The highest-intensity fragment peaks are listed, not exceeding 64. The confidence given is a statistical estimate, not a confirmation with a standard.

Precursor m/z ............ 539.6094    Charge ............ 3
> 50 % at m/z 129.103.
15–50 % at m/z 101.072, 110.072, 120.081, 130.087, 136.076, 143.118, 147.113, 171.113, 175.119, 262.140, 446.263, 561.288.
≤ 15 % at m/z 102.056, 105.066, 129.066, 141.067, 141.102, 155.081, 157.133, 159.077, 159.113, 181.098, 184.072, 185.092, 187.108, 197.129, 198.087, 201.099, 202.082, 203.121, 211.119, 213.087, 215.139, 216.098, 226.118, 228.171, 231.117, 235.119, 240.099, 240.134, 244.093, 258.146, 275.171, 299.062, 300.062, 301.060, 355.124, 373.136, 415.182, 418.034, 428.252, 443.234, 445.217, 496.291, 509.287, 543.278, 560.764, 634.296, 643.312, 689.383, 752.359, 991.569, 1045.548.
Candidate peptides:
- LGGSQEDQIKN(deam)AIDK [98%]
Modified residues: deamidation on N11
Chemical formula: C67H113N19O27
Theoretical neutral mass: 1615.8053 Da
Source protein: Transaldolase (TALDO1, P37837)
Taxon: Homo sapiens
Residues whose order the peaks leave open: L1-G2, G3-E6, D7-I9, A12-I13
Ion assignments:
Q immonium 101.072
E immonium 102.056
y1-H2O 129.103
y1-NH3 130.087
a2 143.118
y1 147.113
b2 171.113
internal-GGS-H2O 184.072
internal-GGS 202.082
y2 262.140
internal-QED-H2O 355.124
internal-QED 373.136
internal-N(deam)AID 415.182
y4-H2O 428.252
y4 446.263
y5-H2O 543.278
y5 561.288
y11-NH3++ 643.312
y6 689.383
y9 1045.548

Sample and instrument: Species: Homo sapiens. Proteolysis was carried out with trypsin. How were the ions fragmented? By HCD.